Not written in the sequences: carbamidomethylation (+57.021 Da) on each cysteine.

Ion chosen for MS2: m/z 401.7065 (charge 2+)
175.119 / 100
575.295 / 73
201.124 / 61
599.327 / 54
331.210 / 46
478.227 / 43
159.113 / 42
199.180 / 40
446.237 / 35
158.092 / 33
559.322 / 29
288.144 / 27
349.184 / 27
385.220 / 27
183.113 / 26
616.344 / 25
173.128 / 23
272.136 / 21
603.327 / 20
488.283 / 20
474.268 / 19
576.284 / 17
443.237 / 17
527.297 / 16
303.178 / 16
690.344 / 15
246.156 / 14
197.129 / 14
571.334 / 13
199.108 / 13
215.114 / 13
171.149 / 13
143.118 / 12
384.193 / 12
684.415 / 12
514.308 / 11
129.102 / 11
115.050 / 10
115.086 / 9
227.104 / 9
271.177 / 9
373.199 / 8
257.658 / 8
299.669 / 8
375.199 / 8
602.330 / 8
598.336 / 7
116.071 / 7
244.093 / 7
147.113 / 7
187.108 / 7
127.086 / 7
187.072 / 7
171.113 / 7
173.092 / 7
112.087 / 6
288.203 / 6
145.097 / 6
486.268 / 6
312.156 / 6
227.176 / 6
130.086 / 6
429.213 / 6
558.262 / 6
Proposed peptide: GGELDGVR
Probability: 0.98
Next best: none
Mods: none | Formula: C32H55N11O13 | Mass error: +0.5 ppm | Intensity explained: 23% | Bonds covered: 6 of 7 | Protein: Probable lipase LipE (lipE, P72041) | Position in protein: 302-309 | Organism: Mycobacterium tuberculosis | Precursor neutral mass: 801.398 Da | Stretches of unproven order: G6-V7
Fragment assignments:
imm. R-NH3: 112.087
b2: 115.050
y1-NH3: 158.092
y1: 175.119
b3: 244.093
y3: 331.210
y7++: 373.199
y4-NH3: 429.213
y4: 446.237
y5: 559.322

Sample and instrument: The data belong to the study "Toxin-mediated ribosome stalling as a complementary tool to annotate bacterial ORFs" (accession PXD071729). Sample source (organism): Mycobacterium tuberculosis H37Rv. Cleaved with trypsin. What were the spectra measured on? Orbitrap Eclipse.